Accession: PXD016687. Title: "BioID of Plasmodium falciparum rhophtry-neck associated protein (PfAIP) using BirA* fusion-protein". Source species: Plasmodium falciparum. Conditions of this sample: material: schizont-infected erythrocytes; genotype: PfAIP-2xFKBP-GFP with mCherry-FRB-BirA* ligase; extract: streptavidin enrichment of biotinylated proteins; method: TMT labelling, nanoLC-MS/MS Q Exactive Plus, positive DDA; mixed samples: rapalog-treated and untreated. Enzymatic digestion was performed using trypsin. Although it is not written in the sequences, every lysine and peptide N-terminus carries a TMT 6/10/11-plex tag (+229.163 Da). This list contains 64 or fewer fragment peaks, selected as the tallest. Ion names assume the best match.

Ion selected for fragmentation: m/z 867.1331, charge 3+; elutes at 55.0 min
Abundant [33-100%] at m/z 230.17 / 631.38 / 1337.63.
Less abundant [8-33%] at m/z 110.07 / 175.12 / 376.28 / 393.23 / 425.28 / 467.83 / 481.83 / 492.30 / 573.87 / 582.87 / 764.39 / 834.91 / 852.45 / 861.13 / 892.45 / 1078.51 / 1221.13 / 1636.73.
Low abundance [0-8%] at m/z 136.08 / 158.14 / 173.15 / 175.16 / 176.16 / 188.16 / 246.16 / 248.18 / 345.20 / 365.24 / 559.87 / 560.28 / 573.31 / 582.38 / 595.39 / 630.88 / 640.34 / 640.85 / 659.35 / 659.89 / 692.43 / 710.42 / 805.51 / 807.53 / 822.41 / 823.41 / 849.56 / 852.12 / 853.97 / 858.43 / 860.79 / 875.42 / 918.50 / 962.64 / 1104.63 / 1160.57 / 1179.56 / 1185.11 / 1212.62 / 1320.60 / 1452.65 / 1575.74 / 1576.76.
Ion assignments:
| m/z | ion |
|---|---|
| 631.38 | b_7²⁺ |
| 1337.63 | y_14 |
| 230.17 | tag ion |
| 481.83 | b_4²⁺ |
| 175.12 | y_1 |
| 425.28 | b_3²⁺ |
| 861.13 | p-NH3³⁺ |
| 393.23 | b_1 |
| 1636.73 | y_17 |
| 573.87 | b_6²⁺ |
| 1078.51 | y_11 |
| 892.45 | y_9 |
| 492.30 | b_2 |
| 764.39 | y_8 |
| 849.56 | b_3 |
| 853.97 | b_12²⁺ |
| 860.79 | p-H2O³⁺ |
| 962.64 | b_4 |
| 1452.65 | y_15 |
| 365.24 | a_1 |
| 1179.56 | y_12 |
| 710.42 | b_9²⁺ |
| 136.08 | immonium Y |
| 875.42 | y_18²⁺ |
| 1320.60 | y_14-NH3 |
| 659.89 | b_8²⁺ |
Leading candidate: YVKLPSN(deam)GTTGEQGSSTGTVR picked at isotope +1, highly likely
Elemental formula: C105[13C]8H186N28[15N]2O39
Bond coverage: 12 of 20
Protein match: Serine-repeat antigen protein 5 (SERA5, Q9TY95)
Measured neutral mass: 2598.377 Da (M+1 peak)